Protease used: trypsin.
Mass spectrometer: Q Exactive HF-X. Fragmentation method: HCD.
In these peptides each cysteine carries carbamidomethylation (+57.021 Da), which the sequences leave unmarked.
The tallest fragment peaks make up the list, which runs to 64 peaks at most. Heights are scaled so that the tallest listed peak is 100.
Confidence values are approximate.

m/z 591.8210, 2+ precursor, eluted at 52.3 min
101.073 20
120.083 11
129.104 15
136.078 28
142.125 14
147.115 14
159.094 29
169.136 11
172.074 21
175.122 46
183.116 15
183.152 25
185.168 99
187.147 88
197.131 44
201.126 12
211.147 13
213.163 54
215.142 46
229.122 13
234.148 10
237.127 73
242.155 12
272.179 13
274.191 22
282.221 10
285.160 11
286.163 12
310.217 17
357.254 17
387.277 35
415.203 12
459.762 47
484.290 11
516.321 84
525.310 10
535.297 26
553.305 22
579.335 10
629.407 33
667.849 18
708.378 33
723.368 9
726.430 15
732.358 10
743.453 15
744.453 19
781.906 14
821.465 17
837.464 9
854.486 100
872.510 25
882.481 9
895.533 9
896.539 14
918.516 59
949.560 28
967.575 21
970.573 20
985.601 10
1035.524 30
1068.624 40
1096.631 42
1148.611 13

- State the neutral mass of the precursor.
  In daltons, 1181.627, from (m/z − 1.00728) × 2.

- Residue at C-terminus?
  Arginine, i.e. R.

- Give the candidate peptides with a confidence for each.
  TYPLEQYLR (near certain)

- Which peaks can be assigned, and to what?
  Q immonium: 101.07
Y immonium: 136.08
y1: 175.12
a2: 237.13
y7(2+): 459.76
y4: 579.34
y5: 708.38
y6: 821.47
y7: 918.52
Likely co-fragmented peptide: VLVEWINEEKGPFSK, charge 3, m/z 592.33; its peaks: y1 147.12, b2 213.16, y2 234.15, y5 535.30, b7 854.49, y9 1035.52, y10 1148.61